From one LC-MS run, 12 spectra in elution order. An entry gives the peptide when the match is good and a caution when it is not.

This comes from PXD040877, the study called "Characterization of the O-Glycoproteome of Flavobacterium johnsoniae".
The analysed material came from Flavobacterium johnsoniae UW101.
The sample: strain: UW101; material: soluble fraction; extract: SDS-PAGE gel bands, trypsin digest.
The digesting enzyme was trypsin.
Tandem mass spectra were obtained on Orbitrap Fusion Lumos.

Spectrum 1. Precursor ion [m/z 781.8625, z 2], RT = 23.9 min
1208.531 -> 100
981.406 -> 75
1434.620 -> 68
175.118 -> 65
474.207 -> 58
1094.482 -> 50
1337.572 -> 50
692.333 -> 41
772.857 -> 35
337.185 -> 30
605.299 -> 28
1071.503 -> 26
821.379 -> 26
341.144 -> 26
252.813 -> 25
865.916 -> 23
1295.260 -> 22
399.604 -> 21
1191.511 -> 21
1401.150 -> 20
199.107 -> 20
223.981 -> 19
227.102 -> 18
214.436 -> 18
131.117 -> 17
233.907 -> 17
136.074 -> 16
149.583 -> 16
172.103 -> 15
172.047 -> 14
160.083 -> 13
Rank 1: KPENLC(cam)ESIW(ox)DR [75%]
Neutral mass: 1561.710 Da
Peak annotations: 175.118 [y1], 199.107 [PE-CO internal], 227.102 [PE internal], 337.185 [b3-H2O], 341.144 [PEN internal], 474.207 [y3-H2O], 605.299 [y4], 692.333 [y5], 772.857 [precursor-H2O²⁺], 821.379 [y6], 981.406 [y7], 1071.503 [b9], 1094.482 [y8], 1191.511 [y9-NH3], 1208.531 [y9], 1337.572 [y10], 1434.620 [y11]

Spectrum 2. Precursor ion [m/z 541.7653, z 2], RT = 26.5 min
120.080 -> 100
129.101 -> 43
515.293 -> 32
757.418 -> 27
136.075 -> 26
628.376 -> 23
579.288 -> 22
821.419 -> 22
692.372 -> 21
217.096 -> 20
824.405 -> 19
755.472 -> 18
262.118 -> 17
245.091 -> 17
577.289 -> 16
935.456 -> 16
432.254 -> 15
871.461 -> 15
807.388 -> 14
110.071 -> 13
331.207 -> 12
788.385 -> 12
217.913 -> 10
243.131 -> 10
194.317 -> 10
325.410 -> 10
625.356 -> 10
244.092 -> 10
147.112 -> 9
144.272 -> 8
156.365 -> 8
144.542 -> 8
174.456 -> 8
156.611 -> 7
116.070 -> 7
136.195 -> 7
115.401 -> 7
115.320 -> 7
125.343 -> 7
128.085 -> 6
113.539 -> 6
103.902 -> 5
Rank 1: FNELM(ox)TGAR(me2) [85%]
Calculated monoisotopic mass: 1081.5226 Da | Backbone bonds with an ion: 6 of 8 | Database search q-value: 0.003 | Protein match: Heavy metal efflux pump, CzcA family (Fjoh_4462, A5FBE9) | Neutral mass: 1081.516 Da
Peak annotations: 120.080 [immonium F], 245.091 [b2-NH3], 262.118 [b2], 331.207 [y3], 432.254 [y4], 515.293 [y5-CH4SO], 579.288 [y5], 628.376 [y6-CH4SO], 692.372 [y6], 757.418 [y7-CH4SO], 821.419 [y7], 871.461 [y8-CH4SO], 935.456 [y8]

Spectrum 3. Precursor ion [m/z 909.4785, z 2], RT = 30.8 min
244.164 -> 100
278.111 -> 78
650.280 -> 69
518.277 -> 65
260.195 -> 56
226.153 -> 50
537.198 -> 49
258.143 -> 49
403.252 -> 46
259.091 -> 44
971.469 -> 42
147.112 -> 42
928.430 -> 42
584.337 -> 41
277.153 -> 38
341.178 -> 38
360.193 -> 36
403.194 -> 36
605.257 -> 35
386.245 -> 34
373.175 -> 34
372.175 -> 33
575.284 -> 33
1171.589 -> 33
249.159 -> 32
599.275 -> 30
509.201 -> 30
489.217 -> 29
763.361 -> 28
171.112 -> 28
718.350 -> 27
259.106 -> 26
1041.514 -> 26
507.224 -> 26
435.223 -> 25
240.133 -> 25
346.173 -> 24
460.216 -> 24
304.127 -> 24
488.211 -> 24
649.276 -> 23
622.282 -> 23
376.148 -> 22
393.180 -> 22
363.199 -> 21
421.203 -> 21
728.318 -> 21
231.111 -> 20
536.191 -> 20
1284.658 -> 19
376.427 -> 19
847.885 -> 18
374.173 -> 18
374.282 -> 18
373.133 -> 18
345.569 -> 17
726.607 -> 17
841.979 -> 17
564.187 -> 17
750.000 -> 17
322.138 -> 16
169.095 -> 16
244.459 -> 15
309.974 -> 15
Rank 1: VASYILSLQGSN(deam)PKDPK [75%] / VASYILSLQ(deam)GSNPKDPK [20%]
Protein match: Cytochrome c, class I (Fjoh_2538, A5FGW1) | Neutral mass: 1816.942 Da
Peak annotations, assuming the first: 147.112 [y1], 171.112 [b2], 226.153 [y2-H2O], 240.133 [b3-H2O], 244.164 [y2], 258.143 [b3], 304.127 [ASY-H2O internal], 322.138 [ASY internal], 341.178 [y3-H2O], 403.194 [b4-H2O], 421.203 [b4], 435.223 [ASYI internal], 584.337 [y5], 971.469 [y9], 1171.589 [y11]

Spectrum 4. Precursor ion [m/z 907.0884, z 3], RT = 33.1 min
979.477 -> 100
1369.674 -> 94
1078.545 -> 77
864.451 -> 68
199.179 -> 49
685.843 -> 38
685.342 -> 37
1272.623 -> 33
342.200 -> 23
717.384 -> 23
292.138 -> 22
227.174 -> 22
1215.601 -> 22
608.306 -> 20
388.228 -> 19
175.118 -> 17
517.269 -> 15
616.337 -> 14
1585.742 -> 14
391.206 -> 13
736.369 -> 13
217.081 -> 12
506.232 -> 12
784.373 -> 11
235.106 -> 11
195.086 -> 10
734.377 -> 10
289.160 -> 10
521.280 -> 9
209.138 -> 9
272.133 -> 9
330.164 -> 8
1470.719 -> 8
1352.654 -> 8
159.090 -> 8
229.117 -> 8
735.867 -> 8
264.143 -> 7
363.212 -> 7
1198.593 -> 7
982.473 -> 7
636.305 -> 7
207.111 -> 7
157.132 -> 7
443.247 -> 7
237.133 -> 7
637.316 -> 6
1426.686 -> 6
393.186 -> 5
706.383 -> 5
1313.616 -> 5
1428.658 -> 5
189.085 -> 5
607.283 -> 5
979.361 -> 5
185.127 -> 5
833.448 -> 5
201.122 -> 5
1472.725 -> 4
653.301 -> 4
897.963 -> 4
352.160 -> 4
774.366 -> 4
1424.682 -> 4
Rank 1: YALTSNAPETKDN(deam)DFTWKDFQAR [55%] / YALTSN(deam)APETKDNDFTWKDFQAR [20%]
Neutral mass: 2718.243 Da
Peak annotations, assuming the first: 159.090 [immonium W], 175.118 [y1], 207.111 [a2], 235.106 [b2], 521.280 [y4], 636.305 [y5], 1198.593 [y9], 1313.616 [y10]

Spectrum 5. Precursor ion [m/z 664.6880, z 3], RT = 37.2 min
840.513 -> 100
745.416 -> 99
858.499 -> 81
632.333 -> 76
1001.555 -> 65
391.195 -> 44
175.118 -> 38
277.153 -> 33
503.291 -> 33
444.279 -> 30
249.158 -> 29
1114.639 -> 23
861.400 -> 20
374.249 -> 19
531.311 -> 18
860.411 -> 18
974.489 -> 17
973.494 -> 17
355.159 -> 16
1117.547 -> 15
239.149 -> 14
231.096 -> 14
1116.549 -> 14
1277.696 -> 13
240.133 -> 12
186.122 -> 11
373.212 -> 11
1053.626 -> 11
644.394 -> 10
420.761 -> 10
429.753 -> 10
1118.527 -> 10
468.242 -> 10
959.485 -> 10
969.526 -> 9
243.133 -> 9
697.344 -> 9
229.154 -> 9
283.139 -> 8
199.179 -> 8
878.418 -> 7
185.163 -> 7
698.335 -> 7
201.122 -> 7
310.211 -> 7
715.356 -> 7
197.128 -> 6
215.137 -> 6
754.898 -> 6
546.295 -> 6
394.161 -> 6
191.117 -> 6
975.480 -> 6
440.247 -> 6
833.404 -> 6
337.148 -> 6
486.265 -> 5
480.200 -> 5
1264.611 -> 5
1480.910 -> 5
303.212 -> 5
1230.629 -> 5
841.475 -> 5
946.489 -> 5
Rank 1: QKDLTEYLE(me)LLEEAKR [90%]
Calculated monoisotopic mass: 1991.0575 Da | Backbone bonds with an ion: 10 of 15 | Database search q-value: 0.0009 | Protein match: Threonine--tRNA ligase (thrS, A5FP01) | Neutral mass: 1991.042 Da
Peak annotations: 175.118 [y1], 197.128 [LT-H2O internal], 215.137 [LT internal], 231.096 [TE internal], 239.149 [b2-H2O], 240.133 [b2-NH3], 243.133 [LE internal], 249.158 [YL-CO internal], 277.153 [YL internal], 303.212 [y2], 355.159 [b3-NH3], 373.212 [y6²⁺], 374.249 [y3], 394.161 [TEY internal], 429.753 [y7²⁺], 468.242 [b4-NH3], 486.265 [y4-NH3], 503.291 [y4], 632.333 [y5], 697.344 [b6-H2O], 698.335 [b6-NH3], 715.356 [b6], 745.416 [y6], 841.475 [y7-NH3], 858.499 [y7], 860.411 [b7-H2O], 861.400 [b7-NH3], 878.418 [b7], 973.494 [b8-H2O], 1001.555 [y8], 1114.639 [y9], 1116.549 [b9-H2O], 1117.547 [b9-H2O 13C], 1277.696 [y10]

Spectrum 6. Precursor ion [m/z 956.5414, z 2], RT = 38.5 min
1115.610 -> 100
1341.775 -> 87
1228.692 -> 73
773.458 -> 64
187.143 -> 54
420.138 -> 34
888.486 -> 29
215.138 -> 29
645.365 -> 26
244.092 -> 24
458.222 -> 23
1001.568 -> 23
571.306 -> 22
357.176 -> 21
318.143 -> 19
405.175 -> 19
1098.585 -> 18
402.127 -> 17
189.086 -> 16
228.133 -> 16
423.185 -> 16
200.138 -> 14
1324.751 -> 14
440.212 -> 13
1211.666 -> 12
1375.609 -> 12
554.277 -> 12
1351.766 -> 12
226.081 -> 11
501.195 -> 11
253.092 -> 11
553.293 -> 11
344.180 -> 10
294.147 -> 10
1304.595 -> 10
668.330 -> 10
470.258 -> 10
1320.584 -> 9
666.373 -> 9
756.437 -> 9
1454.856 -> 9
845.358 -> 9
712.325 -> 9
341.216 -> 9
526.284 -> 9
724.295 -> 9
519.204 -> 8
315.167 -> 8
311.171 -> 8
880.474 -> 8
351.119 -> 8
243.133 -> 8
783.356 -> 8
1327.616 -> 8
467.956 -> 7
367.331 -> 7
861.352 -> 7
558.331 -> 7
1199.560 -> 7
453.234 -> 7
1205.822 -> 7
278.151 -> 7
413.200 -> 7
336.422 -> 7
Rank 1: TIENILINLDKSNAAVR(me2) [80%]
Neutral mass: 1911.068 Da
Peak annotations: 187.143 [a2], 200.138 [NI-CO internal], 215.138 [b2], 226.081 [EN-H2O internal], 228.133 [NI internal], 243.133 [IE internal], 244.092 [EN internal], 341.216 [NIL internal], 344.180 [b3], 357.176 [IEN internal], 440.212 [b4-H2O], 458.222 [b4], 470.258 [IENI internal], 553.293 [b5-H2O], 554.277 [b5-NH3], 558.331 [y5], 571.306 [b5], 645.365 [y6], 666.373 [b6-H2O], 756.437 [y7-NH3], 773.458 [y7], 888.486 [y8], 1001.568 [y9], 1098.585 [y10-NH3], 1115.610 [y10], 1211.666 [y11-NH3], 1228.692 [y11], 1324.751 [y12-NH3], 1341.775 [y12], 1454.856 [y13]

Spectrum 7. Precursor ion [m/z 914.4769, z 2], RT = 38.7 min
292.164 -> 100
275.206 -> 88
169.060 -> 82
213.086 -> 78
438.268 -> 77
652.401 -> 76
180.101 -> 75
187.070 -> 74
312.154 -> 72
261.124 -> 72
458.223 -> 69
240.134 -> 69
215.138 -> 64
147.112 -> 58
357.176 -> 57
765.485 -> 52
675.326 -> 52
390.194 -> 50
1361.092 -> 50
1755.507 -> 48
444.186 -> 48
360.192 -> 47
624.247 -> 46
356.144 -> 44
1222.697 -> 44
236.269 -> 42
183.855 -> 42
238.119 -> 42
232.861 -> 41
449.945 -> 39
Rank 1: EGVDGFTNEIITLYKK with an M+1 precursor [90%]
Calculated monoisotopic mass: 1825.9462 Da | Backbone bonds with an ion: 7 of 15 | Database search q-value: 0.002 | Protein match: Thioredoxin family protein (Fjoh_4466, A5FBF3) | Neutral mass: 1826.939 Da (M+1 peak)
Peak annotations: 147.112 [y1], 169.060 [b2-H2O], 187.070 [b2], 275.206 [y2], 357.176 [NEI internal], 438.268 [y3], 458.223 [TNEI internal], 652.401 [y5], 765.485 [y6], 1222.697 [y10]

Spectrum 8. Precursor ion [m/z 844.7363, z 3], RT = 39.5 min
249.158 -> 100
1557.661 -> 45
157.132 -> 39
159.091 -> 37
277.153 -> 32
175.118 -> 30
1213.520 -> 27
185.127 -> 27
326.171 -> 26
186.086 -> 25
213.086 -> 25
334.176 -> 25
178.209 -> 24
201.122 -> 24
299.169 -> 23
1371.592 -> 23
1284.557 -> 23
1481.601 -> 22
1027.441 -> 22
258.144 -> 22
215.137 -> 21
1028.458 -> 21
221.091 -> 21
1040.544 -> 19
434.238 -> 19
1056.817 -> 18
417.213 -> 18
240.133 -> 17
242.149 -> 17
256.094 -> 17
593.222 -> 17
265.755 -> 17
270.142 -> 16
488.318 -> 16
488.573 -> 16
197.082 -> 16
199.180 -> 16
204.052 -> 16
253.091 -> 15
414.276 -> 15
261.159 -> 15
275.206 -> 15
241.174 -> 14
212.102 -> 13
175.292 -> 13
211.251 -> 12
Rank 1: IYGAGLLSSIGESAWC(cam)M(diox)TDNVKK [35%]
Neutral mass: 2531.187 Da
Peak annotations: 159.091 [immonium W], 186.086 [GAG internal], 240.133 [SIG-H2O internal], 242.149 [AGL internal], 249.158 [a2], 258.144 [SIG internal], 275.206 [y2], 277.153 [b2], 299.169 [GAGL internal], 334.176 [b3], 488.318 [y4], 1027.441 [y8], 1213.520 [y9], 1284.557 [y10], 1371.592 [y11], 1557.661 [y13]

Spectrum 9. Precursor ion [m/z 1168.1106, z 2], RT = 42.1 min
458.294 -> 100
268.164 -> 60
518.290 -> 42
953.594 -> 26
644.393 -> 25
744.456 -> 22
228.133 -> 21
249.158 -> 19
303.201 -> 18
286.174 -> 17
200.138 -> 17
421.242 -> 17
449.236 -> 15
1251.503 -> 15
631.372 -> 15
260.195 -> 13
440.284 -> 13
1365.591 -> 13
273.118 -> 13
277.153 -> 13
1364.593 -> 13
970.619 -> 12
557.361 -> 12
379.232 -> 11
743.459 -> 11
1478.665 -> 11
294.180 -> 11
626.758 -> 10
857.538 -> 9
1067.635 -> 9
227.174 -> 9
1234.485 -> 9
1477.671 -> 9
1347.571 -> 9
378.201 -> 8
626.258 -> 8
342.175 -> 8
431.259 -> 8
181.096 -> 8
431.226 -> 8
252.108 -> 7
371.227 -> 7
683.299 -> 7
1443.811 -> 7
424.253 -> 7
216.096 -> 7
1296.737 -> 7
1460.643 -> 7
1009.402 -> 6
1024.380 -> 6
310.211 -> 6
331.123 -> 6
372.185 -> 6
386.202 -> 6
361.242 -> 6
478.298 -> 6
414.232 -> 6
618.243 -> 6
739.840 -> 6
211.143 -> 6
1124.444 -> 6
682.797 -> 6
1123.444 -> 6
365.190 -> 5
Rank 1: NINWDNHDNQILILISQGVK with an M+1 precursor [99%]
Calculated monoisotopic mass: 2333.2128 Da | Backbone bonds with an ion: 12 of 19 | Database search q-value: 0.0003 | Protein match: Response regulator receiver protein (Fjoh_2083, A5FI58) | Neutral mass: 2334.207 Da (M+1 peak)
Peak annotations: 200.138 [a2], 228.133 [b2], 273.118 [SQG internal], 286.174 [y3-NH3], 303.201 [y3], 342.175 [b3], 372.185 [SQGV internal], 386.202 [ISQG internal], 414.232 [y4-NH3], 431.259 [y4], 518.290 [y5], 626.258 [b10²⁺], 626.758 [b10²⁺ 13C], 631.372 [y6], 682.797 [b11²⁺], 683.299 [b11²⁺ 13C], 744.456 [y7], 857.538 [y8], 953.594 [y9-NH3], 970.619 [y9], 1009.402 [b8], 1123.444 [b9], 1124.444 [b9 13C], 1234.485 [b10-NH3], 1251.503 [b10], 1347.571 [b11-NH3], 1364.593 [b11], 1365.591 [b11 13C], 1460.643 [b12-NH3], 1477.671 [b12], 1478.665 [b12 13C]

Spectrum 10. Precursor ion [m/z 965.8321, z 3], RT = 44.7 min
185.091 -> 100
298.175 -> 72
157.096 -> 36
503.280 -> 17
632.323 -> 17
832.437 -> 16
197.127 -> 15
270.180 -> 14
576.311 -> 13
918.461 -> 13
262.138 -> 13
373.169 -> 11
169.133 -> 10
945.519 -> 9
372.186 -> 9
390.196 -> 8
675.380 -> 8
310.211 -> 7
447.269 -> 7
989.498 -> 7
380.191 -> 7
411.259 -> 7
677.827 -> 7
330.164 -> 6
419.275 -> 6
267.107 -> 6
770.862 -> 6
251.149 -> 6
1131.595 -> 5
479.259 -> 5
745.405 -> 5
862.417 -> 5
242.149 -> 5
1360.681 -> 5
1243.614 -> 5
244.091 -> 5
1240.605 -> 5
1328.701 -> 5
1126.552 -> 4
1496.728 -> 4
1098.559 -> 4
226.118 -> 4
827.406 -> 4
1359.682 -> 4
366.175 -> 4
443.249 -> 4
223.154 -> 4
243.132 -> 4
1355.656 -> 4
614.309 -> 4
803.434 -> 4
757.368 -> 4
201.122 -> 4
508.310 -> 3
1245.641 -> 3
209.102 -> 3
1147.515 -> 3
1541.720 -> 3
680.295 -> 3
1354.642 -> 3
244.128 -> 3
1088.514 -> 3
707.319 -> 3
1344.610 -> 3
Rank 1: (+26)-SALLPVLHEVQDAHNNWLSIELQDK [85%]
Calculated monoisotopic mass: 2894.4927 Da | Backbone bonds with an ion: 16 of 24 | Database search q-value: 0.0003 | Protein match: NADH dehydrogenase subunit E (nuoE, A5FKI6) | Neutral mass: 2894.474 Da
Peak annotations: 157.096 [a2], 169.133 [PV-CO internal], 185.091 [b2], 197.127 [PV internal], 201.122 [LS internal], 209.102 [AH internal], 223.154 [LH-CO internal], 242.149 [LQ internal], 243.132 [IE internal], 244.091 [QD internal], 244.128 [y2-H2O], 251.149 [LH internal], 262.138 [y2], 267.107 [HE internal], 270.180 [a3], 298.175 [b3], 310.211 [LPV internal], 330.164 [SIE internal], 366.175 [HEV internal], 372.186 [y3-H2O], 373.169 [y3-NH3], 380.191 [LHE internal], 390.196 [y3], 411.259 [b4], 443.249 [LSIE internal], 447.269 [PVLH internal], 479.259 [VLHE internal], 503.280 [y4], 508.310 [b5], 576.311 [PVLHE internal], 614.309 [y5-H2O], 632.323 [y5], 675.380 [PVLHEV internal], 745.405 [y6], 832.437 [y7], 945.519 [y8], 1088.514 [y18²⁺], 1131.595 [y9], 1245.641 [y10], 1359.682 [y11], 1360.681 [y11 13C], 1496.728 [y12]

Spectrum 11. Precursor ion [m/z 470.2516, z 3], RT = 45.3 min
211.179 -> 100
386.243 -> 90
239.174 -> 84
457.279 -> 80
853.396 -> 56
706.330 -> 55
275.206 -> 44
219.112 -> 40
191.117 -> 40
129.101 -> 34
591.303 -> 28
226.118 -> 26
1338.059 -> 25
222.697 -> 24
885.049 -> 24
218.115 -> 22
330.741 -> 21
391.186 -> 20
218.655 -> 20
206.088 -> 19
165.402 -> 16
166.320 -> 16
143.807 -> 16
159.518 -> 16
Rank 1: (+26)-IVFAVFDNSDKK [90%]
Calculated monoisotopic mass: 1407.7398 Da | Backbone bonds with an ion: 7 of 11 | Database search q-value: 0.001 | Protein match: Microbial-type PARG catalytic domain-containing protein (Fjoh_0754, A5FLY2) | Neutral mass: 1407.733 Da
Peak annotations: 129.101 [y1-H2O], 191.117 [FA-CO internal], 211.179 [a2], 219.112 [FA internal], 239.174 [b2], 275.206 [y2], 386.243 [b3], 457.279 [b4], 591.303 [y5], 706.330 [y6], 853.396 [y7]

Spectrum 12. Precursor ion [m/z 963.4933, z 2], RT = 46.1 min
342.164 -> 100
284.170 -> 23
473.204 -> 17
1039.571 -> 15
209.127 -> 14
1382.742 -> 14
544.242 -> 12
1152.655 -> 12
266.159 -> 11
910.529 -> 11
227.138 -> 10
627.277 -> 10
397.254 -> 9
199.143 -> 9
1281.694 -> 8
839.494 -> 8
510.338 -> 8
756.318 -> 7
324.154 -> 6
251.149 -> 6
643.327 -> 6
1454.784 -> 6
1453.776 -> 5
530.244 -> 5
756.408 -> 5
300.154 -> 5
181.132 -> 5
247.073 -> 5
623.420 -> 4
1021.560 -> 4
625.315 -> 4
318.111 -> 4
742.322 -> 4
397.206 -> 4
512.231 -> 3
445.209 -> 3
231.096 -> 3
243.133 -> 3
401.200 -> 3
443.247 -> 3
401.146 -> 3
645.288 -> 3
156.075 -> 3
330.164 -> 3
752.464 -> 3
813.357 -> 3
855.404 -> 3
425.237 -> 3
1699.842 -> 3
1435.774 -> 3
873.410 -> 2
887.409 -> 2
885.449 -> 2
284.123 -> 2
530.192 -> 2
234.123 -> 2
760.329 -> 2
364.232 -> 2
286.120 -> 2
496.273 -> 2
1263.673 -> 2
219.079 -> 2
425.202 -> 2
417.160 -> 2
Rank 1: (ac)-LADMATEIEASELLLHK [90%]
Calculated monoisotopic mass: 1924.9816 Da | Backbone bonds with an ion: 14 of 16 | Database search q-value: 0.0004 | Protein match: Cyclohex-1-ene-1-carbonyl-CoA dehydrogenase (Fjoh_1932, A5FIK9) | Neutral mass: 1924.972 Da
Peak annotations: 199.143 [a2], 209.127 [b2-H2O], 219.079 [DM-CO internal], 227.138 [b2], 231.096 [TE internal], 243.133 [EI internal], 247.073 [DM internal], 251.149 [LH internal], 266.159 [y2-H2O], 284.170 [y2], 318.111 [ADM internal], 324.154 [b3-H2O], 330.164 [SEL internal], 342.164 [b3], 364.232 [LLH internal], 397.254 [y3], 401.200 [IEAS internal], 417.160 [EASE internal], 443.247 [SELL internal], 445.209 [a4], 473.204 [b4], 510.338 [y4], 544.242 [b5], 623.420 [y5], 627.277 [b6-H2O], 645.288 [b6], 752.464 [y6], 756.318 [b7-H2O], 839.494 [y7], 887.409 [b8], 910.529 [y8], 1021.560 [y9-H2O], 1039.571 [y9], 1152.655 [y10], 1281.694 [y11], 1382.742 [y12], 1435.774 [y13-H2O], 1453.776 [y13], 1454.784 [y13 13C], 1699.842 [y15]